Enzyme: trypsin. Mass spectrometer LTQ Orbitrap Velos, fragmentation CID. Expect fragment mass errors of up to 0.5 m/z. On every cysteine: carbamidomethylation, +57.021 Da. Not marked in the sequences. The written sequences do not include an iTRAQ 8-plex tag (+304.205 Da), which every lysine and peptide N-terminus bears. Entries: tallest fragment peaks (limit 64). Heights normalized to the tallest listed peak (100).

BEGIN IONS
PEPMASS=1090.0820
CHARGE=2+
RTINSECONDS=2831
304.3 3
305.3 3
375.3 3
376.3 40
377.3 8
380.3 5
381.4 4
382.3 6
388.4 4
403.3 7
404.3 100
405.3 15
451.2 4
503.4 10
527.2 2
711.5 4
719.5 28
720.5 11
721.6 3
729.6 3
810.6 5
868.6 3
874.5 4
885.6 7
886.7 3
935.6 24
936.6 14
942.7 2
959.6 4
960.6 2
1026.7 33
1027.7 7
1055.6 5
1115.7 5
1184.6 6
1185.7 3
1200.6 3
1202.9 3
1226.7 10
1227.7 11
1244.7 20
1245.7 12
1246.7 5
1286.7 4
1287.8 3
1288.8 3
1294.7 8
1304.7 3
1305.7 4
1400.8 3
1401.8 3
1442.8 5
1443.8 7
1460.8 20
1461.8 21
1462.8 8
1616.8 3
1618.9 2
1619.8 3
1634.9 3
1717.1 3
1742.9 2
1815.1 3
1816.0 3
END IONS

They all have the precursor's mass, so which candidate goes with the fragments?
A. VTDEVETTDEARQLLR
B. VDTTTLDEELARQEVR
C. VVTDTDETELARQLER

The answer is C. Series b and y, matched ions: 4 for A, 6 for B and 11 for C.

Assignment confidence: very strong
Peak annotations: y2 (304.3), a1 (376.3), b1 (404.3), b1 isotope (405.3), b2 (503.4), y4-H2O (527.2), b4 (719.5), b4 isotope (720.5), y7-NH3 (868.6), y7 (885.6), y7 isotope (886.7), b6 (935.6), b6 isotope (936.6), y9 (1115.7), y10-H2O (1226.7), y10-NH3 (1227.7), y10 (1244.7), y10 isotope (1245.7), b9 (1294.7), y12-H2O (1442.8), y12-NH3 (1443.8), y12 (1460.8), b11-NH3 (1461.8), b11-NH3 isotope (1462.8), b12-H2O (1616.8), b12 (1634.9)